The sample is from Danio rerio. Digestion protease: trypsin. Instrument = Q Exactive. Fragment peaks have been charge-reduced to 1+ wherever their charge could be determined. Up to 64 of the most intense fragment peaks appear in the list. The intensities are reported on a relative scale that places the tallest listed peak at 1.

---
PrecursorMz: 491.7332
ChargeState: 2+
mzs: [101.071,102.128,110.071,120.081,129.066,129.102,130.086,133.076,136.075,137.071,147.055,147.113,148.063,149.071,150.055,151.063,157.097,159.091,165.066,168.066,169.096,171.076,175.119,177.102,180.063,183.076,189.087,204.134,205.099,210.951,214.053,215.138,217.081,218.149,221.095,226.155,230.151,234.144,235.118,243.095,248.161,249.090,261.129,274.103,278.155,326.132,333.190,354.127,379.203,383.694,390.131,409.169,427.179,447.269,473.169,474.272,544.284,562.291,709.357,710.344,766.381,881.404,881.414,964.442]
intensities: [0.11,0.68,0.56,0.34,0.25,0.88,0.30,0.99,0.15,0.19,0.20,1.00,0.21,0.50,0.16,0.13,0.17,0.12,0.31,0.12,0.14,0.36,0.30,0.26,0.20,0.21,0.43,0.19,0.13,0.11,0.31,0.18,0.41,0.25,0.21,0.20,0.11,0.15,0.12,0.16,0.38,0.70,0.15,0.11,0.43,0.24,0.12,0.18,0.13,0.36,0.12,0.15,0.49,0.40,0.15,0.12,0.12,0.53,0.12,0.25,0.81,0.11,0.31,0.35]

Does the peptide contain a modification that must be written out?
Modifications to report: none.

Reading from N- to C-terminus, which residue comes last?
K = lysine.

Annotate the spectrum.
147.113 y1 +K, 204.134 y2 +G, 447.269 y4 +SR, 562.291 y5 +D, 709.357 y6 +F, 766.381 y7 +G, 383.694 y7^2, 881.414 y8 +D, 217.081 b2 +TD, 274.103 b3 +G, 129.102 y1-H2O, 130.086 y1-NH3, 544.284 y5-H2O, 189.087 a2, 120.081 immonium F

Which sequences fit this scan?
TDGFDSRGK, 99%

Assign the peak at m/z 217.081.
mz=217.081; ion=b2; description=the first 2 residues (TD), charge 1+

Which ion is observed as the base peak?
m/z 147.113 corresponds to y1, i.e. the last residue (K), charge 1+.

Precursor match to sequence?
The m/z calculates to 491.7331, so the error is +0.3 ppm.